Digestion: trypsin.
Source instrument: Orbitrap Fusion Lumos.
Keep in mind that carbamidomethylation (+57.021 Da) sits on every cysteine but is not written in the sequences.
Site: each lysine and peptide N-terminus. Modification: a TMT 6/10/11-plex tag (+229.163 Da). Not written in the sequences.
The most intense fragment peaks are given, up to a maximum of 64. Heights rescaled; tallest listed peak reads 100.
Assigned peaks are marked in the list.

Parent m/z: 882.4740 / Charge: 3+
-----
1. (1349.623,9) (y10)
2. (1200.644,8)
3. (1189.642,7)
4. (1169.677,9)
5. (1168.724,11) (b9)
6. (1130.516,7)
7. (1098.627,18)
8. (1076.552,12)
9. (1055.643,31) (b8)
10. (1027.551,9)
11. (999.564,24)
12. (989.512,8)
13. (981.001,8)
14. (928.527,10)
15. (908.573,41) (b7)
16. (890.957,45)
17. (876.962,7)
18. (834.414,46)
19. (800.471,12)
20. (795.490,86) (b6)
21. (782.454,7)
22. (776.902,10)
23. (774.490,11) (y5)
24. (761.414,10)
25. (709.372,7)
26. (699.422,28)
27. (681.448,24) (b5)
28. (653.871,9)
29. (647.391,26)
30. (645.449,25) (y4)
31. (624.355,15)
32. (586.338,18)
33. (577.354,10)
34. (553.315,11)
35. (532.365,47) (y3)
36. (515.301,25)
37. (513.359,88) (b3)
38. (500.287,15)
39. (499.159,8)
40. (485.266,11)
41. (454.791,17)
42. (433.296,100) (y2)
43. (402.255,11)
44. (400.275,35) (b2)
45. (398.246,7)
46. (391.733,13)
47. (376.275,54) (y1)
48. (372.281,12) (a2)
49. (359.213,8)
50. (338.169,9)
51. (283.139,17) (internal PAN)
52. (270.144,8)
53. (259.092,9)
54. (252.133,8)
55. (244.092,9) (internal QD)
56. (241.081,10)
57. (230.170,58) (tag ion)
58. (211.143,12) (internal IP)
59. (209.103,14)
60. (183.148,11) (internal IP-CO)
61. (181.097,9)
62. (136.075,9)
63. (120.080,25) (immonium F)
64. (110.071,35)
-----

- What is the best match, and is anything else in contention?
  #1 GIIPANLFLQDDDDDELVGK: 99%
Apparently also in the isolation window: VADALTQAVAHMDDLPTAM(+15.99)SALSDLHAYK, charge 4, m/z 883.21; its peaks: b3 515.301, b4 586.338, b5 699.422, b6 800.471, b7 928.527, b8 999.564, b9 1098.627, b10 1169.677